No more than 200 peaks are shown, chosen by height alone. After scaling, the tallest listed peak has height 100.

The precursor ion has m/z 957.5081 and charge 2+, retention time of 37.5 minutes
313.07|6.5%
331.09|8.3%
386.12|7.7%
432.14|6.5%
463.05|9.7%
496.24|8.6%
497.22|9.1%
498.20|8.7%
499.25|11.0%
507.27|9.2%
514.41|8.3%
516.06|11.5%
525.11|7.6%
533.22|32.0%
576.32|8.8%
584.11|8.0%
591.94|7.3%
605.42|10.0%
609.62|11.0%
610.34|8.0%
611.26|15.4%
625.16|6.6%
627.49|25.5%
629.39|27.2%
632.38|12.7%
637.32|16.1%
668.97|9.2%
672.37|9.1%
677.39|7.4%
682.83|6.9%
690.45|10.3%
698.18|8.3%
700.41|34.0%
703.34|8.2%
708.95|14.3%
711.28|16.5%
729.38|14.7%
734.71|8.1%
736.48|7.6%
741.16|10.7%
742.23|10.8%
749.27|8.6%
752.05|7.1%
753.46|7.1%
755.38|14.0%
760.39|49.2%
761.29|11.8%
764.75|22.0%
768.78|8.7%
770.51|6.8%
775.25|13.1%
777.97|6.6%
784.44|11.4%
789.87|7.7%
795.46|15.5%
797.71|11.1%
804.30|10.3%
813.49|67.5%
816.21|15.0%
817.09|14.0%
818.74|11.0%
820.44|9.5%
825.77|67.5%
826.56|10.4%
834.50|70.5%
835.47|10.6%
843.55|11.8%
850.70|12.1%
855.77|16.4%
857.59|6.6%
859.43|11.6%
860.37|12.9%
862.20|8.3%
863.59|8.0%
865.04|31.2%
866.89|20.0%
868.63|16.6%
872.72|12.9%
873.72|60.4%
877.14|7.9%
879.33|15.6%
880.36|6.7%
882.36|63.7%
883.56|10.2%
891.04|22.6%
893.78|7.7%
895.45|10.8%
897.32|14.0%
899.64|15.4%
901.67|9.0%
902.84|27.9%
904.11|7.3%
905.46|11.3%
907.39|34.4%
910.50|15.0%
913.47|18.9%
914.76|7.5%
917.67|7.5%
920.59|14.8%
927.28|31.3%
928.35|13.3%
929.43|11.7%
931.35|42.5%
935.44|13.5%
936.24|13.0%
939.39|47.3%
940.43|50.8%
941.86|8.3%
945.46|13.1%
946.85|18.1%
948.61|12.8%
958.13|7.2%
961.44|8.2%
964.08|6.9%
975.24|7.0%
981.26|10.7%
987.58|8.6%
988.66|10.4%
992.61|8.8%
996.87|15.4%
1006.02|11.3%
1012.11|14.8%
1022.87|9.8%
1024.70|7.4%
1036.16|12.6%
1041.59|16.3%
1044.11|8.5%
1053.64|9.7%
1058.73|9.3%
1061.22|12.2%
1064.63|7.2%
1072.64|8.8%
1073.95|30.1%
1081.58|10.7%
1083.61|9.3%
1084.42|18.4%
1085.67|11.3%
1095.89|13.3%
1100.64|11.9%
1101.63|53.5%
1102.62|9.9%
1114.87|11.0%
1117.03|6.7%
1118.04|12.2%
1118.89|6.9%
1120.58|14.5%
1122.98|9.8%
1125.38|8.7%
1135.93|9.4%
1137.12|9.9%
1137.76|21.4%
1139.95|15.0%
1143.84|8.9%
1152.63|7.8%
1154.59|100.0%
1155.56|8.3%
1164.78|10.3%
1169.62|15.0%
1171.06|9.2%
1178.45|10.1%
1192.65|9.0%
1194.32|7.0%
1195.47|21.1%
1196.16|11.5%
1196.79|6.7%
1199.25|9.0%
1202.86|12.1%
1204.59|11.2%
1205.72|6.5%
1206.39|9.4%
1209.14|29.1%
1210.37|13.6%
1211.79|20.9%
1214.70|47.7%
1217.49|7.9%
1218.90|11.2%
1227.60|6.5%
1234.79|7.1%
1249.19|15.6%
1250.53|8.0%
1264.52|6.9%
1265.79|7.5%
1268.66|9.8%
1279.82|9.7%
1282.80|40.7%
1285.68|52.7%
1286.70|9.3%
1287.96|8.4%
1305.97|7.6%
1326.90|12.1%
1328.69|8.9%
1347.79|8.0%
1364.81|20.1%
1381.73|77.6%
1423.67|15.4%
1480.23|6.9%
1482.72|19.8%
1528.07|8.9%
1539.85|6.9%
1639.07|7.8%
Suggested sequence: ANSDKIALNNIGAVTNALD [0.99]
Modified residues: none; Theoretical neutral mass: 1912.9854 Da; Mass error: +8.5 ppm; Bond coverage: 12 of 18; Species: Mesomycoplasma hyopneumoniae; Precursor neutral mass: 1913.002 Da; Stretches of unproven order: A1-N2, S3-I6, N16-A17, L18-D19
Interpreted peaks: 432.14 y4 | 499.25 b5-17 | 533.22 y5 | 611.26 b6-18 | 629.39 b6 | 632.38 y6 | 672.37 a7 | 700.41 b7 | 703.34 y7 | 760.39 y8 | 761.29 y8 isotope | 795.46 b8-18 | 813.49 b8 | 834.50 b17^2+ | 865.04 y17^2+ | 910.50 b9-17 | 948.61 p-18^2+ | 987.58 y10 | 1041.59 b10 | 1083.61 y11-18 | 1101.63 y11 | 1102.62 y11 isotope | 1154.59 b11 | 1155.56 b11 isotope | 1196.79 y12-18 | 1214.70 y12 | 1265.79 b13-17 | 1268.66 y13-17 | 1282.80 b13 | 1285.68 y13 | 1286.70 y13 isotope | 1381.73 b14

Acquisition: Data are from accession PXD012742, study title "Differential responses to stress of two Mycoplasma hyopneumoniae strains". Organisms in this study: Mesomycoplasma hyopneumoniae J and Mesomycoplasma hyopneumoniae 7448. The sample: strain: 7448; treatment: control (no stress). Protease: trypsin. How were the spectra acquired? On LTQ Orbitrap Elite, using CID. Fragment masses are of low resolution, good to about 0.5 m/z.